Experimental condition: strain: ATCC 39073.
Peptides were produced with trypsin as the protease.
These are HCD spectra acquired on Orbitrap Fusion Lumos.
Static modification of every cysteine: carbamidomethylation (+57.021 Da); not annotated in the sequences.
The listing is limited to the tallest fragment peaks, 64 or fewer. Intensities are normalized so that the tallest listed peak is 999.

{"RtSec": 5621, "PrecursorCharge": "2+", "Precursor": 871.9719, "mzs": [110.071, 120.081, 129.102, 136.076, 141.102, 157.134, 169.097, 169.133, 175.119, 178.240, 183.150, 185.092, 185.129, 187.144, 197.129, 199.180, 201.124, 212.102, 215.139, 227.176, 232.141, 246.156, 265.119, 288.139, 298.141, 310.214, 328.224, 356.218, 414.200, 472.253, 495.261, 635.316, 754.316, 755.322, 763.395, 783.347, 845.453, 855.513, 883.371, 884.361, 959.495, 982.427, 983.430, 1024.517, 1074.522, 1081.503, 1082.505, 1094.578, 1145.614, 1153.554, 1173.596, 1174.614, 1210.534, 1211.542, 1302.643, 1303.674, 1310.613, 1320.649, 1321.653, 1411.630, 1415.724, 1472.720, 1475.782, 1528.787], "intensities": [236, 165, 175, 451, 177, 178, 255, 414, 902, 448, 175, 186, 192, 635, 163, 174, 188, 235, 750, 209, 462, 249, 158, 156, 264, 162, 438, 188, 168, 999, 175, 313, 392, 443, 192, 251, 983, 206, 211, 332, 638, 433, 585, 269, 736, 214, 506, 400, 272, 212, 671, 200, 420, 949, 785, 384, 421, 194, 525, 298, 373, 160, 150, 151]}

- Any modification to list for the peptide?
  None.

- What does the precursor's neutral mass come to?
  1741.929 Da, where the mass equals 2 times (m/z − 1.00728).

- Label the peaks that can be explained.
  175.119 is y1 +R; 246.156 is y2 +A; 472.253 is y4 +PE; 635.316 is y5 +Y; 845.453 is y7 +PL; 959.495 is y8 +N; 1074.522 is y9 +D; 1173.596 is y10 +V; 1302.643 is y11 +E; 1415.724 is y12 +L; 1528.787 is y13 +L; 215.139 is b2 +TI; 328.224 is b3 +L; 197.129 is b2-H2O; 310.214 is b3-H2O; 187.144 is a2; 199.180 is int(IL-CO); 212.102 is int(NP); 227.176 is int(IL); 298.141 is int(PEA); 356.218 is int(LLE); 136.076 is Imm-Y

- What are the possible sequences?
  TILLEVDNPLYPEAR
Certainty: 99%

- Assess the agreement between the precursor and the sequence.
  Error +2.4 ppm vs. calculated m/z 871.9698.

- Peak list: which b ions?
  b2 and b3.

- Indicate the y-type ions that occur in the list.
  y1, y2, y4, y5, y7, y8, y9, y10, y11, y12 and y13.

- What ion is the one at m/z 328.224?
  m/z 328.224 is b3: the first 3 residues (TIL), charge 1+.